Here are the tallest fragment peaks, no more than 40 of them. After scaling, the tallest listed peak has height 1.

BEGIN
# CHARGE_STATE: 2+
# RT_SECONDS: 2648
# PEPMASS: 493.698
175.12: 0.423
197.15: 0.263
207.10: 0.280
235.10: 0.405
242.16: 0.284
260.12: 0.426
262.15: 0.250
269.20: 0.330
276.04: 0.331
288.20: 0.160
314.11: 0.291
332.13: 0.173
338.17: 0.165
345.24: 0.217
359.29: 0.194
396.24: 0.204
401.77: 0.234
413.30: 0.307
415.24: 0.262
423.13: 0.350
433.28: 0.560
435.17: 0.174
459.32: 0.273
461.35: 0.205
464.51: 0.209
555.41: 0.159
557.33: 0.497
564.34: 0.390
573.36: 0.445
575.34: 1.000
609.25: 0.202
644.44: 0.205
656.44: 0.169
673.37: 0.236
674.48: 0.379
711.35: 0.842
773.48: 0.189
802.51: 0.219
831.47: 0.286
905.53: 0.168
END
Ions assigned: 175.12 (y1 +R); 262.15 (y2 +S); 433.28 (y4 +GN); 564.34 (y5 +M); 711.35 (y6 +F); 276.04 (b2 +DC[+57.0215]); 423.13 (b3 +F); 415.24 (y4-H2O)
Shortlist:
- DC[+57.0215]FMGNSR | firm, 99%
Modified residues: carbamidomethylation on C2 | Theoretical neutral mass: 985.3746 Da | Backbone bonds with an ion: 5 of 7 | Neutral mass: 985.381 Da

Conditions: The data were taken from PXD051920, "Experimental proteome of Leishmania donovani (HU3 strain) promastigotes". Taxonomy: Leishmania donovani. Proteolysis: trypsin. The mass spectrometer was LTQ Orbitrap Velos. Expect fragment mass errors of up to 0.5 m/z.